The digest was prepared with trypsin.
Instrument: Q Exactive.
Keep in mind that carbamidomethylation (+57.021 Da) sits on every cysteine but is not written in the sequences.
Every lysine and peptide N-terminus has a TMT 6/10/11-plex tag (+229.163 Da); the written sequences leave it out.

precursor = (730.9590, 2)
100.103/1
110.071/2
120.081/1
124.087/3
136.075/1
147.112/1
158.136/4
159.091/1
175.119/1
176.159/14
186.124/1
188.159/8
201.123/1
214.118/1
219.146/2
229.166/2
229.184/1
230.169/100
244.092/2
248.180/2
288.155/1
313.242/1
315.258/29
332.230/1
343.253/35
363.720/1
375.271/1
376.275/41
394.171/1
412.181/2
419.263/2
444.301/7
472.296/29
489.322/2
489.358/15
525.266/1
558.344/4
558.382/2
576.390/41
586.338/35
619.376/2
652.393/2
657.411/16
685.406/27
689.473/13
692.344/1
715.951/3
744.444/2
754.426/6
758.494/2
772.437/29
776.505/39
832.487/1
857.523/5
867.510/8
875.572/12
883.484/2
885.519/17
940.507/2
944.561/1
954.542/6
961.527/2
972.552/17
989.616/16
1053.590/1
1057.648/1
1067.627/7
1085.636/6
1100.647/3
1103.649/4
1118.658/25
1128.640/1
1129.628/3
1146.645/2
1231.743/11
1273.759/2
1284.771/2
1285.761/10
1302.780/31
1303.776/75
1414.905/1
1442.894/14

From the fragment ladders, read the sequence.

Precursor record: m/z 730.9590 | charge 2+ | neutral mass 1459.903 Da.

y series | from C-terminus | start H2O + H+ (19.018):
y1 376.275: +357.257 = K(+229.16)
y2 489.358: +113.083 = L/I
y3 576.390: +87.032 = S
y4 689.473: +113.083 = L/I
y5 776.505: +87.032 = S
y6 875.572: +99.067 = V
y7 989.616: +114.044 = N
y8 1118.658: +129.042 = E
Difference between MH+ and the last y ion: 342.25 = L/I with the terminal +229.16

b ions read from the N-terminal end; the starting point is a proton (1.007):
b1 343.253: +342.246 = L/I with the terminal +229.16
b2 472.296: +129.043 = E
b3 586.338: +114.042 = N
b4 685.406: +99.068 = V
b5 772.437: +87.031 = S
b6 885.519: +113.082 = L/I
b7 972.552: +87.033 = S
b8 1085.636: +113.084 = L/I
Spacing between the final b ion and MH+ minus water: 357.26 = K(+229.16)

The match is the peptide IENVSISLK. Its calculated mass is 1459.902 Da. The mass differences alone cannot distinguish L from I.

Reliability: 99%
Matched peaks: 230.169 (whole tag); 376.275 (y1); 576.390 (y3); 776.505 (y5); 343.253 (b1); 586.338 (b3); 772.437 (b5); 472.296 (b2); 315.258 (a1); 685.406 (b4); 1118.658 (y8); 972.552 (b7); 885.519 (b6); 989.616 (y7); 657.411 (a4); 489.358 (y2); 689.473 (y4); 875.572 (y6); 867.510 (b6-H2O); 444.301 (a2); 1067.627 (b8-H2O); 954.542 (b7-H2O); 754.426 (b5-H2O); 1085.636 (b8); 857.523 (a6); 558.344 (a3); 1100.647 (y8-H2O); 744.444 (a5); 758.494 (y5-H2O); 244.092 (int. EN); 558.382 (y3-H2O); 214.118 (int. NV); 944.561 (a7); 1057.648 (a8); 201.123 (int. SI); 288.155 (int. SIS); 186.124 (int. NV-CO)